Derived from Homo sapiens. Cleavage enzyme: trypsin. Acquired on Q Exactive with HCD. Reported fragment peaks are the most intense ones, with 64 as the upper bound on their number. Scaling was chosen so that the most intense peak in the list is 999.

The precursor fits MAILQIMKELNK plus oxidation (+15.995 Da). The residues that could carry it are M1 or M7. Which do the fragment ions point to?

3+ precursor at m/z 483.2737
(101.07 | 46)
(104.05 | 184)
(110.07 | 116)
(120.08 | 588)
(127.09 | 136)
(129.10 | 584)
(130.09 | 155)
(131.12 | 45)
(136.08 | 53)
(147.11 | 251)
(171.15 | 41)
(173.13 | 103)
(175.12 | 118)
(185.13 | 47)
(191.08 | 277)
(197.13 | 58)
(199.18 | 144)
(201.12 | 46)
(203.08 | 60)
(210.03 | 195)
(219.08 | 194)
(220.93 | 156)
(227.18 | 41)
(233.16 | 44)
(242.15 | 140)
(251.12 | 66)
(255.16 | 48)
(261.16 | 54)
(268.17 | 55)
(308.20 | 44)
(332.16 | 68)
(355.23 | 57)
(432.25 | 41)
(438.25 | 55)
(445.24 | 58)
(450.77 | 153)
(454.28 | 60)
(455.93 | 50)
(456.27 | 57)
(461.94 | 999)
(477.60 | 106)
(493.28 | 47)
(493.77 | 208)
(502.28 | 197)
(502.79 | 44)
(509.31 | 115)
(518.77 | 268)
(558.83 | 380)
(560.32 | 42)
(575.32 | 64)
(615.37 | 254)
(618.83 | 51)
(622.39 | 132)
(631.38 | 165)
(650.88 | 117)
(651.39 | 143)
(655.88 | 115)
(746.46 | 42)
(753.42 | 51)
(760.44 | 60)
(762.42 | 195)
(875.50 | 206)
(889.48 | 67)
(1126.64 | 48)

y(9)²⁺ at 558.83, y(10)²⁺ at 615.37 and y(7) at 875.50 can be matched with the modification on M1, but not with it on M7. The site turns out to be M1: M[Oxidation]AILQIMKELNK.

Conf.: very strong
Marked peaks:
101.07,imm(Q)
104.05,imm(M)
129.10,y(1)-H2O
130.09,y(1)-NH3
147.11,y(1)
191.08,a(2)
219.08,b(2)
261.16,y(2)
268.17,b(3)-CH4SO
332.16,b(3)
355.23,int. ILQ
438.25,y(7)²⁺
445.24,b(4)
461.94,prec-CH4SO³⁺
477.60,prec-NH3³⁺
493.28,y(8)-H2O²⁺
493.77,y(8)-NH3²⁺
502.28,y(8)²⁺
509.31,b(5)-CH4SO
558.83,y(9)²⁺
615.37,y(10)²⁺
622.39,b(6)-CH4SO
631.38,y(5)
650.88,y(11)²⁺
651.39,y(11)²⁺ 13C
762.42,y(6)
875.50,y(7)